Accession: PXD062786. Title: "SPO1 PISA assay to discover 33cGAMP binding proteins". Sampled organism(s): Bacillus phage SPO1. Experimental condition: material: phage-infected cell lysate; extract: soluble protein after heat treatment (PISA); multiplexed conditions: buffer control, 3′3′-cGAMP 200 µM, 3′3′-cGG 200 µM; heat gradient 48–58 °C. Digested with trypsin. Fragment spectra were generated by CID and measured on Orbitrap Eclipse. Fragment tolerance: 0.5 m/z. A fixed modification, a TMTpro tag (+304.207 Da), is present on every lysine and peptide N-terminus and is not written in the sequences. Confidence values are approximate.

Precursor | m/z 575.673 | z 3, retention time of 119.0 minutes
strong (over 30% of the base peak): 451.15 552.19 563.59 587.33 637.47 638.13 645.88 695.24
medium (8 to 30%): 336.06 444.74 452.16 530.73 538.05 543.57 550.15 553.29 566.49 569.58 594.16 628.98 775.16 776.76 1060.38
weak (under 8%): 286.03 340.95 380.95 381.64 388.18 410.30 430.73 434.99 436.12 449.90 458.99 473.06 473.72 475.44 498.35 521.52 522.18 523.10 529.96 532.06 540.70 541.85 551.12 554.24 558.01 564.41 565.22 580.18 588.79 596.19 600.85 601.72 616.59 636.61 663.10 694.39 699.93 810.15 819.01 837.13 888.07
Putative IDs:
1. LNDQIGDLTK, firm, 99%
Modifications: only the fixed ones | Molecular formula: C63[13C]14H131N15[15N]4O24 | Monoisotopic mass: 1723.9965 Da | Matched intensity: 47% | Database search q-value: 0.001 | Neutral mass: 1723.997 Da
Annotated peaks: 444.74 (b5²⁺), 451.15 (y1), 452.16 (y1 13C), 530.73 (b7²⁺ or y7-H2O²⁺), 532.06 (b2), 552.19 (y2), 553.29 (y2 13C), 569.58 (precursor-H2O³⁺), 587.33 (b8²⁺), 637.47 (b9²⁺), 775.16 (b4), 1060.38 (b7)